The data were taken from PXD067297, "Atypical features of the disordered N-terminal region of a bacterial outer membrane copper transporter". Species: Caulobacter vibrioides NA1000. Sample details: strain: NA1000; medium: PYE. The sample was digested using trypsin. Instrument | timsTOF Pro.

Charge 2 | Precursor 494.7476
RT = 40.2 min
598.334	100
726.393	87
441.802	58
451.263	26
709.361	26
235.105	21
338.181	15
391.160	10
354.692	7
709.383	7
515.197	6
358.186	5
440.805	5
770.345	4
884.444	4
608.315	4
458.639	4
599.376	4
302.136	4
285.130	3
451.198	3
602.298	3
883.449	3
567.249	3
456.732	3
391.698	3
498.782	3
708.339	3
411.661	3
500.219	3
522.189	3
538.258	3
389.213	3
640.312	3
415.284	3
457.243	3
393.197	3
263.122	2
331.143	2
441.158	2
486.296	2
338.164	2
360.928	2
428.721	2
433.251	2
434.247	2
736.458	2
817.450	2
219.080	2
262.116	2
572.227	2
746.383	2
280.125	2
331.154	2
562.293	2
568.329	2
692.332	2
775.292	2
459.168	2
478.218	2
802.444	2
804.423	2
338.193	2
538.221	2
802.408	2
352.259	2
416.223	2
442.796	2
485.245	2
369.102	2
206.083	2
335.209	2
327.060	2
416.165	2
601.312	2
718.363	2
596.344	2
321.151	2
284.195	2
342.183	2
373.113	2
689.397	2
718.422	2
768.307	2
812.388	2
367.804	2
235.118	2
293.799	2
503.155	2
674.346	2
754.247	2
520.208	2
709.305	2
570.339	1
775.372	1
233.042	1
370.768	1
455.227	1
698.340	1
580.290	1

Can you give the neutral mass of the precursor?
987.481 Da, from (m/z − 1.00728) × 2.

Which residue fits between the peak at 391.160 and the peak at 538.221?
The observed gap, 147.061, agrees with the residue mass of phenylalanine (F), 147.068.

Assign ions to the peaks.
235.105  a(2)
321.151  y(2)-NH3
338.181  y(2)
391.160  b(3)
428.721  y(6)-NH3(2+)
433.251  y(3)-H2O
451.263  y(3)
538.221  b(4)
598.334  y(4)
709.361  y(5)-NH3
726.393  y(5)

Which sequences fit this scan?
DFQFLYR (prob. 90%)

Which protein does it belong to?
TonB-dependent outer membrane receptor ChvT (chvT, A0A0H3CCA6), residues 924 to 930.

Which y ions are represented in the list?
y2, y3, y4 and y5.

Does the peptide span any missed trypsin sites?
Zero missed sites.